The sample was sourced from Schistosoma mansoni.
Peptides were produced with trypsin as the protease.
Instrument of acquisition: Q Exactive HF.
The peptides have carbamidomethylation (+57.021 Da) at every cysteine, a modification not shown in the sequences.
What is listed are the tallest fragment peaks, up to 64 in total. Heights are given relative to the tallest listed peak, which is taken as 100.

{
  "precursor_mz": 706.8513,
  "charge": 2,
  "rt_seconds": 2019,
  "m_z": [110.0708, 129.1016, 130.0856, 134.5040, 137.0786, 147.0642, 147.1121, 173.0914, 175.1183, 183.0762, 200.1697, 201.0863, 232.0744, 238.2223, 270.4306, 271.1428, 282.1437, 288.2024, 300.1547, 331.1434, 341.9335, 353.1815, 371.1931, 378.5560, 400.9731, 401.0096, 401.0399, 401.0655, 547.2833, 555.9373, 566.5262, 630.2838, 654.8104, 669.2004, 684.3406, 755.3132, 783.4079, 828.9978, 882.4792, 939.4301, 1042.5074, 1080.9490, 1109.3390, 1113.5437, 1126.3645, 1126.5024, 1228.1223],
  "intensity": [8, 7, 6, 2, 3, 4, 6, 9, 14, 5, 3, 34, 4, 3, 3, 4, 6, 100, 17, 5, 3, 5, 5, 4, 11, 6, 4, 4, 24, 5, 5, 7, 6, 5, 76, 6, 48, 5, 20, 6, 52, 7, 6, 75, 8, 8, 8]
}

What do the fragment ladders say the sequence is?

At charge 2+, a precursor m/z of 706.8513 gives a neutral mass of 1411.688 Da.

The y-ion series, read from the C-terminus, with a start of 19.018 (water plus a proton):
y1 175.1183: +156.1005 = R
y2 288.2024: +113.0841 = L/I
y ion 547.2833: +259.0809 = a gap consistent with C(+57.02) + V, or M + Q
y ion 684.3406: +137.0573 = H
y ion 783.4079: +99.0673 = V
y ion 882.4792: +99.0713 = V
y ion 1042.5074: +160.0282 = C(+57.02)
y ion 1113.5437: +71.0363 = A
From the final y ion to the whole peptide (MH+): 299.15 = a gap consistent with L/I + W

b series read N-terminus first; origin at a proton (1.007):
b2 201.0863: +200.0790 = a gap consistent with A + E
b3 300.1547: +99.0684 = V
b4 371.1931: +71.0384 = A
b6 630.2838: +259.0907 = a gap consistent with C(+57.02) + V, or M + Q

Sequence with mass gaps: [200.0790 Da]VACVVH[259.0809 Da]LR. L stands for leucine or isoleucine, which have the same mass.

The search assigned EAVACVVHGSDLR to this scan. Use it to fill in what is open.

The gap of 200.0790 is EA, calculated 200.080.
The gap of 259.0809 is GSD, calculated 259.080.
Whole peptide: calculated 1411.688 Da, measured 1411.688.

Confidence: 0.99
Identified fragments: y2 288.2024, y6 684.3406, y10 1113.5437, y9 1042.5074, y7 783.4079, b2 201.0863, y5 547.2833, y8 882.4792, b3 300.1547, y1 175.1183, a2 173.0914, imm(H) 110.0708, b6 630.2838, b3-H2O 282.1437, b4-H2O 353.1815, b4 371.1931, b2-H2O 183.0762, internal-VAC 331.1434, internal-AC 232.0744